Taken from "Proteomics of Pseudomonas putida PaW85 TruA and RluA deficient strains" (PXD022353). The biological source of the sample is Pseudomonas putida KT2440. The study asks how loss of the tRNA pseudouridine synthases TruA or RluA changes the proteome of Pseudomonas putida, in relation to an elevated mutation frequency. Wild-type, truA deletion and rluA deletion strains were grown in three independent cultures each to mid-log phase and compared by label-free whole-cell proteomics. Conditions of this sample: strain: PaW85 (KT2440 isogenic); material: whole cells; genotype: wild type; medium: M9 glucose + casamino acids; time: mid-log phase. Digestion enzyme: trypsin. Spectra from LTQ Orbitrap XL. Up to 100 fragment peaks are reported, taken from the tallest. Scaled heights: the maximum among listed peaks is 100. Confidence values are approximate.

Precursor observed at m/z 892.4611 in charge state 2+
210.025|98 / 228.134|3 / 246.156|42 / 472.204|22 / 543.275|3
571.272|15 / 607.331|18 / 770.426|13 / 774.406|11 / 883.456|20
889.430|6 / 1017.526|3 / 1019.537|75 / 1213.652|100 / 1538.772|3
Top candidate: EDLNVPVKDGVVASDAR
Match probability: 90%
Mods: none
Formula: C75H126N22O28
Calculated monoisotopic mass: 1782.9112 Da
Precursor error: -2.0 ppm
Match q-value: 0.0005
Source protein: Phosphoglycerate kinase (pgk, Q88D64)
Taxon: Pseudomonas putida
Precursor neutral mass: 1782.908 Da
Assigned peaks: 246.156 -> y2; 774.406 -> y8; 889.430 -> y9; 1017.526 -> y10; 1213.652 -> y12; 607.331 -> y12++; 770.426 -> y15++; 472.204 -> b4; 571.272 -> b5; 1538.772 -> b15; 543.275 -> a5; 883.456 -> precursor-H2O++; 228.134 -> int(LN)